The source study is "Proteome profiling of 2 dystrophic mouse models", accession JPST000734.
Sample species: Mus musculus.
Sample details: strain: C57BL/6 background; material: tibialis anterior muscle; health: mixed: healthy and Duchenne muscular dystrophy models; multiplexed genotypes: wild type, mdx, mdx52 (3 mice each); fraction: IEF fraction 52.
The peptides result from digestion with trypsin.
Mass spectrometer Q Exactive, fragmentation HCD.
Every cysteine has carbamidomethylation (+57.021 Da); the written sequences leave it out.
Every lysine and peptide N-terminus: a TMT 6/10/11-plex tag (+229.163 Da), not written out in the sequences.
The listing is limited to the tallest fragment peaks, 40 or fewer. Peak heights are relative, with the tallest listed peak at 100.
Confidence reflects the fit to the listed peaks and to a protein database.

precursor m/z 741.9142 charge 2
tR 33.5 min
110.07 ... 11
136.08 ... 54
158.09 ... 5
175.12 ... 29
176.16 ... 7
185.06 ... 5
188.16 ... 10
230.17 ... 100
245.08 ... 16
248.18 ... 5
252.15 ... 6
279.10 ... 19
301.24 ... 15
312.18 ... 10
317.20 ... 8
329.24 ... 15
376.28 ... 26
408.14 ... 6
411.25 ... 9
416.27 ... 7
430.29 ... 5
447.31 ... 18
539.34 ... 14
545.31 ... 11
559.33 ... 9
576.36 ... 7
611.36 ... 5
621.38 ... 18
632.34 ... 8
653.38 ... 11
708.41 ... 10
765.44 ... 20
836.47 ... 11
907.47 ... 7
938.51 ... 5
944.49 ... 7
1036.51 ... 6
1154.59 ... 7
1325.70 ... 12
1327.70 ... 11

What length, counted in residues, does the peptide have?
Length: 9 residues.

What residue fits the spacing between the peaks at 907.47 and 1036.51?
Difference 129.04, in line with glutamate (E) (residue mass 129.04).

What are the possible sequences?
#1 VSESFQEAK - 0.99

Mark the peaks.
230.17: whole tag, 301.24: a1, 329.24: b1, 376.28: y1, 416.27: b2, 430.29: y2-17, 447.31: y2, 545.31: b3, 559.33: y3-17, 576.36: y3, 632.34: b4, 907.47: b6, 938.51: y6, 1036.51: b7, 1154.59: y8

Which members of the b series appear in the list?
b1, b2, b3, b4, b6 and b7.

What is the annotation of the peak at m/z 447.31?
For m/z 447.31, the assignment is y2: the last 2 residues (AK), charge 1+.

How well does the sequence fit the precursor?
That is an error of +0.5 ppm, since the calculated m/z is 741.9139.

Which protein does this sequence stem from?
Transcription factor A, mitochondrial (Tfam, P40630), residues 165 to 173.